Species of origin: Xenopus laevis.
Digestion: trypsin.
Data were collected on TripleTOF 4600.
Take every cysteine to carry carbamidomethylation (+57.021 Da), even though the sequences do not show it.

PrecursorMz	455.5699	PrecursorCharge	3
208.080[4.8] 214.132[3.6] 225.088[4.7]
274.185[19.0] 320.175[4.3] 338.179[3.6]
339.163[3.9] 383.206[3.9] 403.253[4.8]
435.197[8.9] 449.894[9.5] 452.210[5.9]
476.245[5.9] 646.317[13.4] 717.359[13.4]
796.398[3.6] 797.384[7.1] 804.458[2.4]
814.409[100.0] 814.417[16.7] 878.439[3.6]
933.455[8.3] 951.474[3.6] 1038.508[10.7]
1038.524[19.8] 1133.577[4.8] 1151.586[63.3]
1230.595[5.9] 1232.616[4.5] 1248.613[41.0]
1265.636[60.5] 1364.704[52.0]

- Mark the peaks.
  274.19 -> y2, 646.32 -> y5, 717.36 -> y6, 814.41 -> y7, 951.47 -> y8, 476.25 -> y8 2+, 1038.51 -> y9, 1151.59 -> y10, 1265.64 -> y11, 796.40 -> y7-H2O, 797.38 -> y7-NH3, 933.46 -> y8-H2O, 1133.58 -> y10-H2O, 1248.61 -> y11-NH3, 449.89 -> prec-NH3 3+, 1364.70 -> prec

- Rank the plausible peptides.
  VNISHPAENEVR, very strong

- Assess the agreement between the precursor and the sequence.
  The deviation from the calculated m/z of 455.5688 is +2.5 ppm.

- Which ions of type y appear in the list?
  y2, y5, y6, y7, y8, y9, y10 and y11.